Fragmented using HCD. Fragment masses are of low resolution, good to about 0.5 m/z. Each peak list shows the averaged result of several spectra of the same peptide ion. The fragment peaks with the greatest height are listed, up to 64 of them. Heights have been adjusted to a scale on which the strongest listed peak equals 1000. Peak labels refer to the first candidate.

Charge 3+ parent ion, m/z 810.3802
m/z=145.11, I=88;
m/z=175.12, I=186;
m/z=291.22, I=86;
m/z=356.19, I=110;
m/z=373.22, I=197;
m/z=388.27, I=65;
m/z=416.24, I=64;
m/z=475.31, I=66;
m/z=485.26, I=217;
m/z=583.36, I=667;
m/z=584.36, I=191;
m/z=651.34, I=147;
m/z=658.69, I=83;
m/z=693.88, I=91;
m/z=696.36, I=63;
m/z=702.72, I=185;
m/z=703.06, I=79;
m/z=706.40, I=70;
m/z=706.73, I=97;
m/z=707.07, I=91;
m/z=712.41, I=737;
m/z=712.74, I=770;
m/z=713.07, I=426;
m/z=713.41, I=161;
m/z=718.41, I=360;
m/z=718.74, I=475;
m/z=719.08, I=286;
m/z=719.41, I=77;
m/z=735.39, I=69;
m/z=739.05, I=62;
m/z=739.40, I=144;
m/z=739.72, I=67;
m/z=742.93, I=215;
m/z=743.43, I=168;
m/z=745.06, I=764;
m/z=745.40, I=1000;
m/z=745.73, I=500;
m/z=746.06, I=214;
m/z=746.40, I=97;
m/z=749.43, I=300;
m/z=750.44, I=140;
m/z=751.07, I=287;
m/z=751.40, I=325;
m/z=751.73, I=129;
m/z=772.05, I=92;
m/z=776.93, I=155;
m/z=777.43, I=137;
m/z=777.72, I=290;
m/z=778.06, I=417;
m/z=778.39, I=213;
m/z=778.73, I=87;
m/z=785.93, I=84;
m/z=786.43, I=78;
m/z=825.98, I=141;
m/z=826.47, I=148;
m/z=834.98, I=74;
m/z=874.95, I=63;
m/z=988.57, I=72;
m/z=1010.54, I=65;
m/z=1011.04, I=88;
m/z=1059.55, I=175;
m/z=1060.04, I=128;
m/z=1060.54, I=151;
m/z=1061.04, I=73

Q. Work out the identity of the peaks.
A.
- y1, 175.12
- y3-NH3, 356.19
- y3, 373.22
- a2, 388.27
- b2, 416.24
- b3-H3PO4, 485.26
- y5, 583.36
- y5+i, 584.36
- b17³⁺, 718.74
- y7-H3PO4 or b5-H3PO4, 749.43
- p-H3PO4³⁺, 778.06
- y15-H3PO4²⁺, 826.47

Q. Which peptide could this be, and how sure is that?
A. [iTRAQ4plex]-DRS[Phospho]PS[Phospho]PLRGNVVPS[Phospho]PLPTR (secure, 98%)

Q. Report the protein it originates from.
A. Calcium-regulated heat stable protein 1 (Carhsp1, Q9CR86), residues 29 to 47.

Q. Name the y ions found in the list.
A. y1, y3 and y5.

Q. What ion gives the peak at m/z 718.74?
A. The peak at m/z 718.74 comes from b17³⁺, that is, the first 17 residues (DRSPSPLRGNVVPSPLP), charge 3+.